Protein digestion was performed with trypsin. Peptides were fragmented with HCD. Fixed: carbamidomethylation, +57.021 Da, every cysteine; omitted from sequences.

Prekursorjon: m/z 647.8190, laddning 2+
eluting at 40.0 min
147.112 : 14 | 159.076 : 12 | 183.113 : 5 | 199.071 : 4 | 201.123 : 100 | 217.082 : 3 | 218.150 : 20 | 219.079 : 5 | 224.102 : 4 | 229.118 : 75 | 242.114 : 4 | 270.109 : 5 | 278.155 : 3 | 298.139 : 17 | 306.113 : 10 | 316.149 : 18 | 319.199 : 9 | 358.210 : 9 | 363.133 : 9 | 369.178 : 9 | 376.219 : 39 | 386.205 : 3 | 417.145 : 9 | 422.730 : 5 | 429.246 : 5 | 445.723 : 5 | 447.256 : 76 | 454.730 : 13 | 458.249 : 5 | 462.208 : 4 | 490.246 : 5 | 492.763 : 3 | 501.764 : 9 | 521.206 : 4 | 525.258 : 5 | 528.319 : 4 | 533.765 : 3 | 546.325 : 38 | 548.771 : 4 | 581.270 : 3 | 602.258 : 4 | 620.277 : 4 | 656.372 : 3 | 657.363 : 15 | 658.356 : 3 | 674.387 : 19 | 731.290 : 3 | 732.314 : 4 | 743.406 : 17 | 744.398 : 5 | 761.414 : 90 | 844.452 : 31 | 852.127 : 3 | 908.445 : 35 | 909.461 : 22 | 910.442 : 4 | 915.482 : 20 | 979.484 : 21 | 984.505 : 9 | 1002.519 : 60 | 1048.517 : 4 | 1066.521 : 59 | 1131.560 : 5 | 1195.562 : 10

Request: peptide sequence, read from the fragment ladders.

Charge 2+ and m/z 647.8190 put the neutral mass of the precursor at 1293.623 Da.

y ions, from the C-terminus, starting at water plus a proton (19.018):
y1 147.112: +128.094 = K
y2 218.150: +71.038 = A
y3 319.199: +101.049 = T
y4 376.219: +57.020 = G
y5 447.256: +71.037 = A
y6 546.325: +99.069 = V
y7 674.387: +128.062 = Q
y8 761.414: +87.027 = S
y9 908.445: +147.031 = M(+15.99)
y10 979.484: +71.039 = A
y11 1066.521: +87.037 = S
y12 1195.562: +129.041 = E
Between the last y ion and the whole peptide (MH+): 99.07 = V

Beginning at a proton (1.007), read the b ions from the N-terminus:
b2 229.118: +228.111 = perhaps D + L/I, or E + V, or M + P (order unknown)
b3 316.149: +87.031 = S

Match = VESAM[+15.9949]SQVAGTAK, mass (calc.) = 1293.623 Da.

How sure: 99%
Assignments: y1 +K (147.112), y2 +A (218.150), y3 +T (319.199), y4 +G (376.219), y5 +A (447.256), y6 +V (546.325), y7 +Q (674.387), y8 +S (761.414), y9 +M[+15.9949] (908.445), y9++ (454.730), y10 +A (979.484), y10++ (490.246), y11 +S (1066.521), y11++ (533.765), y12 +E (1195.562), b2 +VE (229.118), b3 +S (316.149), y4-H2O (358.210), y5-H2O (429.246), y6-H2O (528.319), y7-H2O (656.372), y7-NH3 (657.363), y8-H2O (743.406), y8-NH3 (744.398), y9-CH4SO (844.452), y9-CH4SO++ (422.730), y9-H2O++ (445.723), y10-CH4SO++ (458.249), y11-CH4SO (1002.519), y11-H2O (1048.517), y11-CH4SO++ (501.764), y11-NH3++ (525.258), y12-CH4SO (1131.560), b3-H2O (298.139), b4-H2O (369.178), a2 (201.123), int. SA (159.076), int. ES-H2O (199.071), int. ES (217.082), int. AM[+15.9949] (219.079), int. SAM[+15.9949] (306.113), int. M[+15.9949]SQ (363.133), int. SQVA (386.205)